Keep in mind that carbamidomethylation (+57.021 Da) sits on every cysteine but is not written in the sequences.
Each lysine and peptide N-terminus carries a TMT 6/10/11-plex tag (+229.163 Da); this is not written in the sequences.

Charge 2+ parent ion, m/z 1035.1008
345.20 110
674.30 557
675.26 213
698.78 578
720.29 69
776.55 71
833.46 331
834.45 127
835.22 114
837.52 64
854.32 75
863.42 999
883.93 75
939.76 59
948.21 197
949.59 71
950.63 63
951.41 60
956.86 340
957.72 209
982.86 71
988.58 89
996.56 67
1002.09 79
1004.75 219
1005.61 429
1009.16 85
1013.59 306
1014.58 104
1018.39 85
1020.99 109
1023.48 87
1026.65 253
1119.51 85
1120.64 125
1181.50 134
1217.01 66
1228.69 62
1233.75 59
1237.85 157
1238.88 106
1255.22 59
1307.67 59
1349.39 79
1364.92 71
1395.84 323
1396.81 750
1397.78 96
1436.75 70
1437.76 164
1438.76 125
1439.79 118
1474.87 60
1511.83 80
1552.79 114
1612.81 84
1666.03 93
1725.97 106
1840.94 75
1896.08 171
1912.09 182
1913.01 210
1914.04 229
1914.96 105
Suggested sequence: DLTDYLMKILTER
Confidence: 99%
Lower-ranked matches: none
PTMs: only the fixed ones
Chemical formula: C87[13C]8H159N19[15N]2O27S
Calculated monoisotopic mass: 2068.1644 Da
Precursor error: +10.9 ppm
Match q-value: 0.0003
Observed mass: 2068.187 Da
Residues whose order the peaks leave open: L2-D4, K8-I9, T11-E12
Labelled peaks:
345.20 110 b1
674.30 557 b4
675.26 213 b4 isotope
698.78 578 y9^2+
720.29 69 ?
776.55 71 b9^2+
833.46 331 b10^2+
834.45 127 ?
835.22 114 ?
837.52 64 b5
854.32 75 ?
863.42 999 y12^2+
883.93 75 ?
939.76 59 ?
948.21 197 b12^2+
949.59 71 ?
950.63 63 ?
951.41 60 ?
956.86 340 ?
957.72 209 ?
982.86 71 ?
988.58 89 y6
996.56 67 ?
1002.09 79 ?
1004.75 219 ?
1005.61 429 ?
1009.16 85 ?
1013.59 306 ?
1014.58 104 ?
1018.39 85 ?
1020.99 109 ?
1023.48 87 ?
1026.65 253 ?
1119.51 85 y7
1120.64 125 ?
1181.50 134 ?
1217.01 66 ?
1228.69 62 ?
1233.75 59 ?
1237.85 157 ?
1238.88 106 ?
1255.22 59 ?
1307.67 59 ?
1349.39 79 ?
1364.92 71 ?
1395.84 323 y9
1396.81 750 ?
1397.78 96 ?
1436.75 70 ?
1437.76 164 ?
1438.76 125 ?
1439.79 118 ?
1474.87 60 ?
1511.83 80 ?
1552.79 114 ?
1612.81 84 ?
1666.03 93 ?
1725.97 106 ?
1840.94 75 ?
1896.08 171 ?
1912.09 182 ?
1913.01 210 ?
1914.04 229 ?
1914.96 105 ?

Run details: The sample originates from Homo sapiens. Experimental condition: material: formalin-fixed paraffin-embedded tumour tissue; clinical group: soft tissue sarcoma; mixed: 10 sarcoma patient samples plus pooled reference; fraction: high-pH fraction 04. Protease for the digest: trypsin. For these measurements the instrument was Orbitrap Fusion Lumos and fragmentation was done by CID. Fragments were measured at unit resolution, so match them within 0.5 m/z.